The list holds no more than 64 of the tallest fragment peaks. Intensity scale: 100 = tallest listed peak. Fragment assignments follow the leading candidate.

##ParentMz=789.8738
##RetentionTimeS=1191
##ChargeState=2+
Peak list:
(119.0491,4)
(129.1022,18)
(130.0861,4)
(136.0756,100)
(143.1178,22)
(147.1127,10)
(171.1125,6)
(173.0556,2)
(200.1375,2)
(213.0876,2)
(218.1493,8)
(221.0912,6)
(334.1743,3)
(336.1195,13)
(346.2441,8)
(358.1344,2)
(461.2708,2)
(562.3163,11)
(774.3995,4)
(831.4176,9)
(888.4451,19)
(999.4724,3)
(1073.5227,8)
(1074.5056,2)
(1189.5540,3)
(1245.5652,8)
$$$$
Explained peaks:
147.11 y1
218.15 y2
346.24 y3
461.27 y4
562.32 y5
774.40 y7
831.42 y8
888.45 y9
1073.52 y11
1245.57 y13
171.11 b2
334.17 b3
129.10 y1-H2O
130.09 y1-NH3
200.14 y2-H2O
999.47 y10-NH3
143.12 a2
173.06 int(GD)
213.09 int(PD)
221.09 int(YG)
336.12 int(YGD)
358.13 int(GDGQ)
136.08 Imm-Y
Rank 1: GLYGDGQGGPDTDKAK [99%]
Neutral mass: 1577.733 Da

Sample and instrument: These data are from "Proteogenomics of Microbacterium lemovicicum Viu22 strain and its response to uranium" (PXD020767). This one is from Microbacterium sp. LEw-1055. Sample conditions: strain: Viu22. Peptides were generated by digestion with trypsin. The spectra were recorded on Q Exactive HF.